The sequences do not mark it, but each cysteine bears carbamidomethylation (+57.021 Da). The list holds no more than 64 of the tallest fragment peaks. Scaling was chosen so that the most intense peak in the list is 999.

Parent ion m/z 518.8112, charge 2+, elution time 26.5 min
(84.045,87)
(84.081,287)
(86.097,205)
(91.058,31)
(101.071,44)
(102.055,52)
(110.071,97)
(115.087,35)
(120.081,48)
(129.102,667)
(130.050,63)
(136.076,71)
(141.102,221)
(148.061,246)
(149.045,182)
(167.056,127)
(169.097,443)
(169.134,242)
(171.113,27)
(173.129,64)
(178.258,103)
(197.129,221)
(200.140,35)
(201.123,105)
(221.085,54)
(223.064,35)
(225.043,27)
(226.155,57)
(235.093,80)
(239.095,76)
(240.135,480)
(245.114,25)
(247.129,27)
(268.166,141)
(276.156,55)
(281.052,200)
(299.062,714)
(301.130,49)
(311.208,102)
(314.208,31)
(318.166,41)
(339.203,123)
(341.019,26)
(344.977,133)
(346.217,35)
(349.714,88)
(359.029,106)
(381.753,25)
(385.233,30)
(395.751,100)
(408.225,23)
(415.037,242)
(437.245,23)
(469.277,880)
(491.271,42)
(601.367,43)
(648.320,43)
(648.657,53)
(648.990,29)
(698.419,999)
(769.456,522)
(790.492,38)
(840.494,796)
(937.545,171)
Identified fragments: y(1) 148.06; y(2) 247.13; y(5) 601.37; y(6) 698.42; y(6)^2 349.71; y(7) 769.46; y(7)^2 385.23; y(8) 840.49; y(9) 937.55; y(9)^2 469.28; b(2) 197.13; b(3) 268.17; b(4) 339.20; b(7)^2 346.22; b(8) 790.49; b(8)^2 395.75; y(1)-18 130.05; a(2) 169.13; a(4) 311.21; PA-28 internal 141.10; PA internal 169.10; PAA internal 240.14; immonium E-18 84.05; immonium E 102.06
Suggested sequence: VPAAPVRVVE
Reliability: 0.99
Other contenders: none
Theoretical neutral mass: 1035.6077 Da | Protein: Ribosomal oxygenase 1 (RIOX1, Q9H6W3) | Protein positions: 135-144 | Protein's organism: Homo sapiens | Order taken from the database: V6-R7

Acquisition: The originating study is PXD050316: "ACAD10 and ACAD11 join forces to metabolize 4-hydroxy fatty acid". Sample from Homo sapiens. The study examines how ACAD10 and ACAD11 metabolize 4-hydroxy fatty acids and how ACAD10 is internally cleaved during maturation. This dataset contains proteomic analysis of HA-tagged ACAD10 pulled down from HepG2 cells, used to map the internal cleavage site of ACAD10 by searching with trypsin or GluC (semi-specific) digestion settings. Sample conditions: material: cell lysate affinity pull-down; extract: anti-HA pull-down. Peptides were produced with Glu-C as the protease. Instrument: Orbitrap Fusion Lumos (fragmentation by HCD).